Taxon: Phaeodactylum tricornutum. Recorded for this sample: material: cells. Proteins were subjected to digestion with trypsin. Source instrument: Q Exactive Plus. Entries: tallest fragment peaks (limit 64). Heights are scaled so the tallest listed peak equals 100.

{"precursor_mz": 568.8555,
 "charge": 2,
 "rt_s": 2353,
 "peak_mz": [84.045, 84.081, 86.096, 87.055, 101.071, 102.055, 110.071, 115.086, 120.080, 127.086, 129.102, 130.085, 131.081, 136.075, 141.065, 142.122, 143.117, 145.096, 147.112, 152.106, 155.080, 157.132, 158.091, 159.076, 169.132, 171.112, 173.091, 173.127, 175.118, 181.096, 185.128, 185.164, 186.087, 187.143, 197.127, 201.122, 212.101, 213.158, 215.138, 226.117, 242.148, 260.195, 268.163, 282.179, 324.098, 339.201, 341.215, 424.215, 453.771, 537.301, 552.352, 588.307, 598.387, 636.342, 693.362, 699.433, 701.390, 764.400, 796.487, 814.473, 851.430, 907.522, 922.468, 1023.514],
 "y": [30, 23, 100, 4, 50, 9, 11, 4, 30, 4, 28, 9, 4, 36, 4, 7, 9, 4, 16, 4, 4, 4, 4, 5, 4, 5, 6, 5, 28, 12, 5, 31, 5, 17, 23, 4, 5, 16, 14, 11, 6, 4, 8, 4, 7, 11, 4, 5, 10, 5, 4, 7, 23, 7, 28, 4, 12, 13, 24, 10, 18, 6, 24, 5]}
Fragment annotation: 147.112 is y1+; 260.195 is y2+; 598.387 is y5+; 699.433 is y6+; 796.487 is y7+; 213.158 is b2+; 341.215 is b3+; 129.102 is y1-H2O+; 130.085 is y1-NH3+; 907.522 is y8-NH3+; 453.771 is y8-H2O++; 185.164 is a2+; 339.201 is int. LQP; 424.215 is int. QPTP; 537.301 is int. PTPQI; 84.045 is immonium Q-NH3; 84.081 is immonium K-NH3; 86.096 is immonium L/I; 101.071 is immonium Q
Candidate peptides: {"VLQPTPQILK": "very high"}
Modified residues: none
Molecular formula: C53H93N13O14
Monoisotopic mass: 1135.6965 Da
Precursor mass error: -0.0 ppm
Protein: RRM domain-containing protein (PTTT1_LOCUS25960, A0A8J9S872)
Residues: 49-58
Neutral mass: 1135.696 Da
Order not shown by the fragments: V1-L2, P6-I8